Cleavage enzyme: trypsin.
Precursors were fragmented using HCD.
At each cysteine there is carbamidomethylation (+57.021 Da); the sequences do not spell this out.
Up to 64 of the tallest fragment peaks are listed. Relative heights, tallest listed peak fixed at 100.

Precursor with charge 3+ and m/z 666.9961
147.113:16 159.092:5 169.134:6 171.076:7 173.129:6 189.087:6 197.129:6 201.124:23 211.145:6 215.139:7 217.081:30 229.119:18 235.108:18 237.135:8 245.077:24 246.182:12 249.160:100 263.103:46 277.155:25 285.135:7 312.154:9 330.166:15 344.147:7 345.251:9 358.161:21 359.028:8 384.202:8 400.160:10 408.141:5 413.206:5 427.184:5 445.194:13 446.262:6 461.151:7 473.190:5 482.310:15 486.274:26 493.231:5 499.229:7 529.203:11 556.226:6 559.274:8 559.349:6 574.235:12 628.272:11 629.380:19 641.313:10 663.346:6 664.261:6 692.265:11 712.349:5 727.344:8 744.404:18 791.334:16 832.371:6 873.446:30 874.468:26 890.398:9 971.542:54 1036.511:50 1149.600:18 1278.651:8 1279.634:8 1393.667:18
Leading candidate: YLTDIDELYEDFHVVK
Match probability: 0.99
Modifications: none; Calculated mass: 1997.9622 Da; Precursor mass error: +2.1 ppm; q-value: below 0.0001; Measured neutral mass: 1997.966 Da; Order not fixed by the main ion series: Y1-L2, T3-D4
Annotation:
- 147.113: y1
- 173.129: y3++
- 246.182: y2
- 249.160: a2
- 277.155: b2
- 312.154: internal-LTD-H2O
- 330.166: internal-LTD
- 344.147: internal-DID
- 345.251: y3
- 358.161: internal-IDE
- 384.202: internal-FHV
- 400.160: internal-DFH
- 408.141: internal-YED
- 445.194: internal-TDID
- 473.190: internal-DIDE
- 482.310: y4
- 493.231: b4
- 499.229: internal-DFHV
- 529.203: internal-EDFH
- 629.380: y5
- 744.404: y6
- 832.371: b7-H2O
- 873.446: y7
- 1036.511: y8
- 1149.600: y9
- 1278.651: y10
- 1393.667: y11